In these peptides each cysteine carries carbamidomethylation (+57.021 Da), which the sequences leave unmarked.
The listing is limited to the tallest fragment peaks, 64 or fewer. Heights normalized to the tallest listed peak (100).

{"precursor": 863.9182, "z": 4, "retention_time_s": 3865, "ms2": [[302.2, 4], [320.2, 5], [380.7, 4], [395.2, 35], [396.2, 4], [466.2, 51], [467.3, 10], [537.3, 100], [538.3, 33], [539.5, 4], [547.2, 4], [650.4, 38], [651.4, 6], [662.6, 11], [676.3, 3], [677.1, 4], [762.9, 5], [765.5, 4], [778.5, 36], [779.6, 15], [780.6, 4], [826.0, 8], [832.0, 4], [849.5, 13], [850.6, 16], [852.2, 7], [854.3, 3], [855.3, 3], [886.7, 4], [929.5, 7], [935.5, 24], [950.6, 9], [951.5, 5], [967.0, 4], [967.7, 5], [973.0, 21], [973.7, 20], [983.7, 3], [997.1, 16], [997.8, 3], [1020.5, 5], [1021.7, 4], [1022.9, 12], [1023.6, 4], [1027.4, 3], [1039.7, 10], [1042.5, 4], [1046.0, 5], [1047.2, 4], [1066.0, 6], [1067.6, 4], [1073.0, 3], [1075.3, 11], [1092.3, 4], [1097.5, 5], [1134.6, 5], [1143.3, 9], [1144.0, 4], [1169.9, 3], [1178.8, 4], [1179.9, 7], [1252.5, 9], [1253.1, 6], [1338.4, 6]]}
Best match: YGVPTSGTAAHAFTLLHDNESDAFTAQLAAYGR
Probability correct: 99%
Mods: none
Chemical formula: C153H226N42O50
Mass error: +0.1 ppm
Share of listed intensity explained: 65%
Backbone bonds with an ion: 12 of 32
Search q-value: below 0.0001
Stretches of unproven order: Y1-V3, P4-A10, A12-D22, Y31-R33
Ion assignments: b3-H2O (302.2), b3 (320.2), y3 (395.2), y3 M+1 (396.2), y4 (466.2), y4 M+1 (467.3), y5 (537.3), y5 M+1 (538.3), y6 (650.4), y6 M+1 (651.4), y7 (778.5), y7 M+1 (779.6), y8 (849.5), y23³⁺ (850.6), b27³⁺ (935.5), y9 (950.6), y9 M+1 (951.5), b28³⁺ (973.0), b11 (1042.5), b22²⁺ (1143.3), b23²⁺ (1178.8), b24²⁺ (1252.5)

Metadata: This sample is of Cutibacterium granulosum DSM 20700 origin. Digest: trypsin. The peptide ions were fragmented by CID; the mass spectrometer was Orbitrap Fusion Lumos. MS2 resolution: low (0.5 m/z tolerance).